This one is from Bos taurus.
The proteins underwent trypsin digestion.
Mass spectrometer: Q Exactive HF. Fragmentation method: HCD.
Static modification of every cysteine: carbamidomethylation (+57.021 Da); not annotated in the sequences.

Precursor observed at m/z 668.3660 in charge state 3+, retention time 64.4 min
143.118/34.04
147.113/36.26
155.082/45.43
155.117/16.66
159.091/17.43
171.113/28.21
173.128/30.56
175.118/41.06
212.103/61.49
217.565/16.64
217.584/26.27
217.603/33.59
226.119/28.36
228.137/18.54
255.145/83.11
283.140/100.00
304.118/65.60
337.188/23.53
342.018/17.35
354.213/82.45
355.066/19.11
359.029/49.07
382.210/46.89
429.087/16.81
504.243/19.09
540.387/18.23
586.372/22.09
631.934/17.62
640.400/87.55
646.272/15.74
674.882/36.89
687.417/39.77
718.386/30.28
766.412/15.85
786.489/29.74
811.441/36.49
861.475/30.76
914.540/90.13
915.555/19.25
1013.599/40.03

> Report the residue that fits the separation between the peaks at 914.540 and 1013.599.
The match is valine (V): gap 99.059, residue mass 99.068.

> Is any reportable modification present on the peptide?
Modifications to report: none.

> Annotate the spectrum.
y(1) (175.118), y(5) (586.372), y(6) (687.417), y(7) (786.489), y(8) (914.540), y(9) (1013.599), y(12)^2+ (674.882), y(14)^2+ (811.441), b(2) (155.082), b(3) (212.103), b(4) (283.140), b(5) (382.210), a(4) (255.145), a(5) (354.213), AV-CO internal (143.118), AV internal (171.113), PGA internal (226.119), VQ internal (228.137), imm W (159.091)

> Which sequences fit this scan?
GPGAVWSPTHVQVTVLQAR
Posterior probability: 99%

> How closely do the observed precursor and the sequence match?
By calculation the m/z is 668.3656, which means an error of +0.7 ppm.

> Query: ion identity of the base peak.
The annotation at m/z 283.140 is b(4), which stands for the first 4 residues (GPGA), charge 1+.

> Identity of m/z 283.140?
m/z 283.140 corresponds to b(4), i.e. the first 4 residues (GPGA), charge 1+.

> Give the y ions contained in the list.
y1, y5, y6, y7, y8, y9, y12 and y14.